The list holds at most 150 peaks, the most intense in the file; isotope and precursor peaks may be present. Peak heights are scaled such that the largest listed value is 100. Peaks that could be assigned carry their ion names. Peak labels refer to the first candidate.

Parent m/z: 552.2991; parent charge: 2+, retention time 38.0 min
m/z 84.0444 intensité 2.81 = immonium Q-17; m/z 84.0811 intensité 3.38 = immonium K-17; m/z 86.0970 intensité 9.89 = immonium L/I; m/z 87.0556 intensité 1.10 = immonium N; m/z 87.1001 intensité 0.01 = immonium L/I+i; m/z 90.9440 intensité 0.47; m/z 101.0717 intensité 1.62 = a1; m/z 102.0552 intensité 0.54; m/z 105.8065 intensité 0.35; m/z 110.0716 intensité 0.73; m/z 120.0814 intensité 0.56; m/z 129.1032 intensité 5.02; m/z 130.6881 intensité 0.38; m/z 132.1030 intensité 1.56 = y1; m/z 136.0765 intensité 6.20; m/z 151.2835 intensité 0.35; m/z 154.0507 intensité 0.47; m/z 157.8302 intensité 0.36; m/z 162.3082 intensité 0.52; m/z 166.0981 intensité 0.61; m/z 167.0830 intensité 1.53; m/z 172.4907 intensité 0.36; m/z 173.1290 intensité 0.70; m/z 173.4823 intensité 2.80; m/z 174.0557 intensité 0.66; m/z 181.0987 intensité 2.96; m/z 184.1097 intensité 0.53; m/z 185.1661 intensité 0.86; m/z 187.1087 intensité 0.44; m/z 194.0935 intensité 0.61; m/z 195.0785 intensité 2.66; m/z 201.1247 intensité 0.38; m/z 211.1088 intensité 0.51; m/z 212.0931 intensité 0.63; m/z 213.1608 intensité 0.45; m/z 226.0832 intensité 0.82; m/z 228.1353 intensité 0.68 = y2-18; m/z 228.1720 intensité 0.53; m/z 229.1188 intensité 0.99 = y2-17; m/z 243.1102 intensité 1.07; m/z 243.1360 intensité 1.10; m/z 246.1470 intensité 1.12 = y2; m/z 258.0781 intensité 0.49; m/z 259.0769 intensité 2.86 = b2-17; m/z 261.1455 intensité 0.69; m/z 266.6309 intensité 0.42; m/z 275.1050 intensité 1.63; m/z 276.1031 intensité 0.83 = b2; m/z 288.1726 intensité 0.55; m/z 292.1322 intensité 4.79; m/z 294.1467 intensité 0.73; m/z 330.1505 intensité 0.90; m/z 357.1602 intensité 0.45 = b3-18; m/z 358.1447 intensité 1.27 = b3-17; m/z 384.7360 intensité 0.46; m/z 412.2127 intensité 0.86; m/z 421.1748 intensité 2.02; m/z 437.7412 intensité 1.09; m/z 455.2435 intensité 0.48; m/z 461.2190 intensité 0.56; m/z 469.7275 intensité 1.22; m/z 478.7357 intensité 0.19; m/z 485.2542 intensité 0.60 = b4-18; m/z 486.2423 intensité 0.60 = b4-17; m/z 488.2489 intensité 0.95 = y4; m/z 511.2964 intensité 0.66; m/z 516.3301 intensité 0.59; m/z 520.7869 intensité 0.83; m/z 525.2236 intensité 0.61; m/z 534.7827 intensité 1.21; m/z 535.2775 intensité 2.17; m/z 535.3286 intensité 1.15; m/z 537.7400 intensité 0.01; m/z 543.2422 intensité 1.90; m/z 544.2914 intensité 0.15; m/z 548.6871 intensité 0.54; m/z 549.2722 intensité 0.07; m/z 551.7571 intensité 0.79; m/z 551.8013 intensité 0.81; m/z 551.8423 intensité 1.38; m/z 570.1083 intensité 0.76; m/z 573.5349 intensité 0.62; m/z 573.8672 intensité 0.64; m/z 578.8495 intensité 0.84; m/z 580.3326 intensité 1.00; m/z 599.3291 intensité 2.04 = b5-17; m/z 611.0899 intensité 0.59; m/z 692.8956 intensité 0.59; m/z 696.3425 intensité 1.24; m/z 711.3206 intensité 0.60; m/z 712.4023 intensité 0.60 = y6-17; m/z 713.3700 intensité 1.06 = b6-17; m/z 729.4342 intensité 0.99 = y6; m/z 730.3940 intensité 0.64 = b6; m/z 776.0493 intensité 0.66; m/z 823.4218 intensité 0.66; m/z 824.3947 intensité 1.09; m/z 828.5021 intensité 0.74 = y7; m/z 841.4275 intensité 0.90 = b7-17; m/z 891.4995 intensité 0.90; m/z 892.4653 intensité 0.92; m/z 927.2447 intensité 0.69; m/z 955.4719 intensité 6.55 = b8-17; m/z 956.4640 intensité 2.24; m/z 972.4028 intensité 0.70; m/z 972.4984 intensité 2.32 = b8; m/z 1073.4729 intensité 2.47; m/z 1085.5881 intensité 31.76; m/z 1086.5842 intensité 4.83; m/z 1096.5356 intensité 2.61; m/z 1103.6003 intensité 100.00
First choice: QM[Oxidation]VKINQNL
Confidence in the match: good, 90%
Precursor error: +2.9 ppm
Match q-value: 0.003
Protein: Ubiquitin conjugation factor E4 A (UBE4A, Q14139)
Protein positions: 528-536
Measured neutral mass: 1102.584 Da

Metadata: In terms of species, the sample is from Homo sapiens. Experimental condition: run type: fraction series; strain: SK-N-MC expressing HLA-A*02:01; material: cells; health: Ewing sarcoma; treatment: untreated; extract: HLA class I peptides (bb7.2 immunoprecipitation); fraction: 7. Digestion protocol: none (no protease). Which instrument? Orbitrap Fusion.